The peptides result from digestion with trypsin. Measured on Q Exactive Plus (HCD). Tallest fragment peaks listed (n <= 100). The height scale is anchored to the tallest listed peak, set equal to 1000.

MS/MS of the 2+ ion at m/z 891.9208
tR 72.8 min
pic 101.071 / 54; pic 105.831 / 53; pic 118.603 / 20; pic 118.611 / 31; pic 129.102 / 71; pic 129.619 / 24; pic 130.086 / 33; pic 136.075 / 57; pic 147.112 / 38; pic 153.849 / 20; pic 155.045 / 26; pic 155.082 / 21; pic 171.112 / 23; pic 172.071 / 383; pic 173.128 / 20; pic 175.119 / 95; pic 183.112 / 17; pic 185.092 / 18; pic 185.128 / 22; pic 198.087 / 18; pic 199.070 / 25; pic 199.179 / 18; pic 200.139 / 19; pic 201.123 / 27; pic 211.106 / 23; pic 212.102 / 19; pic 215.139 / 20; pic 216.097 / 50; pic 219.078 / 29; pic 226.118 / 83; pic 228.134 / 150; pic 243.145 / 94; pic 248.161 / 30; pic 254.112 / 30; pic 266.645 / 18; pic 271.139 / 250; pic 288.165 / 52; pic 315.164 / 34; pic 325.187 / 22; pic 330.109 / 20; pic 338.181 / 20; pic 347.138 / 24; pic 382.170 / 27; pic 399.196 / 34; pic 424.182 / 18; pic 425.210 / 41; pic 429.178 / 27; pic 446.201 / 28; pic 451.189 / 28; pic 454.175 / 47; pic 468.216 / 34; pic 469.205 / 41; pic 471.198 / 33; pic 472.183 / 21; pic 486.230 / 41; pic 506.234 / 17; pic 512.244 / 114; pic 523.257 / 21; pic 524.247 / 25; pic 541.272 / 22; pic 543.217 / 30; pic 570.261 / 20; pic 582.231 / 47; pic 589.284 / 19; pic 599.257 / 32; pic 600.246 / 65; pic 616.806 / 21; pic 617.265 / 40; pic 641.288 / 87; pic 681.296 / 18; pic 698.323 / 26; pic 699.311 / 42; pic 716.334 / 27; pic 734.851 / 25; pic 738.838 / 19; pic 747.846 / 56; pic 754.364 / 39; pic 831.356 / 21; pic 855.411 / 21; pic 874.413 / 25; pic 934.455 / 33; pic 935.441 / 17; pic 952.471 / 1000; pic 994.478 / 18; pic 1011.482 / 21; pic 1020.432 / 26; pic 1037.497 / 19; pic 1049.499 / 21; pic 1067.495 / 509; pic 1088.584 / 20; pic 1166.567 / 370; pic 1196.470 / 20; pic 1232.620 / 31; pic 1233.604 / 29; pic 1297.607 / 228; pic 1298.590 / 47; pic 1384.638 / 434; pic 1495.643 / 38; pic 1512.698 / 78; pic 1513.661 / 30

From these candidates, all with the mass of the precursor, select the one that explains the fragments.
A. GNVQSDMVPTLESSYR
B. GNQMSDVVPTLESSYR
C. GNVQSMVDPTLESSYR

(C)

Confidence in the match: firm, 99%
Assignments:
ion	m/z
y1	175.119
y2	338.181
y3	425.210
y4	512.244
y5	641.288
y6	754.364
y7	855.411
y8	952.471
y9	1067.495
y10	1166.567
y11	1297.607
y12	1384.638
y13	1512.698
b2	172.071
b3	271.139
b4	399.196
b5	486.230
b6	617.265
b7	716.334
b8	831.356
y8-H2O	934.455
y8-NH3	935.441
y9-H2O	1049.499
y13-H2O++	747.846
b2-NH3	155.045
b3-NH3	254.112
b4-NH3	382.170
b5-H2O	468.216
b5-NH3	469.205
b6-H2O	599.257
b6-NH3	600.246
b7-H2O	698.323
b7-NH3	699.311
a3	243.145
int(QS-H2O)	198.087
int(VQ-CO)	200.139
int(TL)	215.139
int(QS)	216.097
int(SM)	219.078
int(VQ)	228.134
int(VQS)	315.164
int(QSM)	347.138
immonium Q	101.071
immonium Y	136.075